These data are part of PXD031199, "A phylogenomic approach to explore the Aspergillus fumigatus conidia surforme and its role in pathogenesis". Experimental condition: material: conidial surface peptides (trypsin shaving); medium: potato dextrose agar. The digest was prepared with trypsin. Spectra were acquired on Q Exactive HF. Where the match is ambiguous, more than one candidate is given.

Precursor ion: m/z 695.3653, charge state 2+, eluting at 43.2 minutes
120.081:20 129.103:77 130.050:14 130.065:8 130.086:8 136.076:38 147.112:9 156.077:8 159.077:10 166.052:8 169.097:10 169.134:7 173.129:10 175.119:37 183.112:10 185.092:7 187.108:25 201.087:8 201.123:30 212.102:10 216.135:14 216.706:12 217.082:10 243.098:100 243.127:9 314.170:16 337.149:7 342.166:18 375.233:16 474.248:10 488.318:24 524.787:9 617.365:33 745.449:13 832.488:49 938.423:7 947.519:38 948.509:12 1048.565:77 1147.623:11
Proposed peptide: (ac)-AEVTDSKELSLR
How sure: 99%
Mods: acetylation on the N-terminus
Chemical formula: C58H100N16O23
Precursor mass error: +1.0 ppm
Measured neutral mass: 1388.716 Da
Annotation:
- 175.119: y1
- 375.233: y3
- 488.318: y4
- 617.365: y5
- 745.449: y6
- 832.488: y7
- 947.519: y8
- 1048.565: y9
- 524.787: y9 2+
- 1147.623: y10
- 243.098: b2
- 342.166: b3
- 314.170: a3
- 173.129: int. VT-CO
- 183.112: int. VT-H2O
- 201.123: int. VT
- 216.135: int. SK
- 217.082: int. TD